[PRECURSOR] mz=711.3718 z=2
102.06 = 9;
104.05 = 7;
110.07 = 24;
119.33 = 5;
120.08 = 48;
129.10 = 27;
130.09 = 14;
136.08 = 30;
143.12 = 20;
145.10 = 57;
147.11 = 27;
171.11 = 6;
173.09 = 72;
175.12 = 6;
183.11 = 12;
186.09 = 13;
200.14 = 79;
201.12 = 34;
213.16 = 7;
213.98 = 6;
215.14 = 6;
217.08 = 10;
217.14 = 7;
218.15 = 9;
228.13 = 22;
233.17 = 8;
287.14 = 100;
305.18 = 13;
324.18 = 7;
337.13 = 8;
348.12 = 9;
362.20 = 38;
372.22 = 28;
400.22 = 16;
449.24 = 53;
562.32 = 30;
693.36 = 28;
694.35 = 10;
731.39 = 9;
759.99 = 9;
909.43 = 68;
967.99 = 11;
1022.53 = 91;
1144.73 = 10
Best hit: TANILSEMLSGSAK
Match confidence: almost certain, 99%
Theoretical neutral mass: 1420.7232 Da
Bonds covered: 11 of 13
From protein: Adenylate/guanylate cyclase catalytic (TPE_0561, S5ZKH3)
Location: 471-484
Measured neutral mass: 1420.729 Da
Residues the ladder does not order: T1-A2, S6-E7
Annotated peaks: 147.11 y1 +K, 218.15 y2 +A, 305.18 y3 +S, 362.20 y4 +G, 449.24 y5 +S, 562.32 y6 +L, 693.36 y7 +M, 909.43 y9 +SE, 1022.53 y10 +L, 173.09 b2 +TA, 287.14 b3 +N, 400.22 b4 +I, 129.10 y1-H2O, 130.09 y1-NH3, 200.14 y2-H2O, 201.12 y2-NH3, 145.10 a2, 372.22 a4, 186.09 internal-AN, 217.08 internal-SE, 228.13 internal-NI, 348.12 internal-SEM, 102.06 immonium E, 104.05 immonium M

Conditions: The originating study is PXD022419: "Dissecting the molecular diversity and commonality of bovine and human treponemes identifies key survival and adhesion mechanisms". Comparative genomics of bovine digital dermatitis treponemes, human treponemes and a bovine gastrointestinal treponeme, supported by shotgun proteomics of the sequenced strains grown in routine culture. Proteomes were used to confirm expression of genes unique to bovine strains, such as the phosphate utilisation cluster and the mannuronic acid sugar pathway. Conditions of this sample: organism: Treponema pedis; material: cell pellet. Digestion of the proteins employed trypsin. Instrument for these spectra: Q Exactive.